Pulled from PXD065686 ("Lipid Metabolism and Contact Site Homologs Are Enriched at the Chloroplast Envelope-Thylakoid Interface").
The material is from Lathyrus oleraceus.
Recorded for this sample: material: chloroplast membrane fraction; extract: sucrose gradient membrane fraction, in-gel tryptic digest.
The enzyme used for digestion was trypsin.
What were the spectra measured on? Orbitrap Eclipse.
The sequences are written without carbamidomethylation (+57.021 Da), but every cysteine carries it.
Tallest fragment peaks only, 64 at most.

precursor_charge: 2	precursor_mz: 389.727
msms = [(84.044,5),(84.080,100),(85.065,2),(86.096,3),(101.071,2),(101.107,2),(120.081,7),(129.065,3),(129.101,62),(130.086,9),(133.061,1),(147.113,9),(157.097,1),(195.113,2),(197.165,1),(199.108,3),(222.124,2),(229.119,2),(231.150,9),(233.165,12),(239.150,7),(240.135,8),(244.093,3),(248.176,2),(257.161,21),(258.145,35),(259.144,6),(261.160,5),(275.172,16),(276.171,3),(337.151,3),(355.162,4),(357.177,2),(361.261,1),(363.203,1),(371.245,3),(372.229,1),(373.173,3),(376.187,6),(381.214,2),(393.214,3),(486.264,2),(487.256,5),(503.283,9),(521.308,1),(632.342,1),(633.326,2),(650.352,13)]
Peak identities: y1 +K at 147.113; y6 at 650.352; b6 at 632.342; y1-H2O at 129.101; y1-NH3 at 130.086; y2-H2O at 276.171; y6-NH3 at 633.326; b4-NH3 2+ at 199.108; a1 at 101.107; p-NH3 2+ at 381.214; immonium K-NH3 at 84.080; immonium L/I at 86.096; immonium F at 120.081
Potential peptides:
  KGN[Deamidated]LAFK 20%
  KFGAVEK 5%
The fragments do not clearly separate these candidates.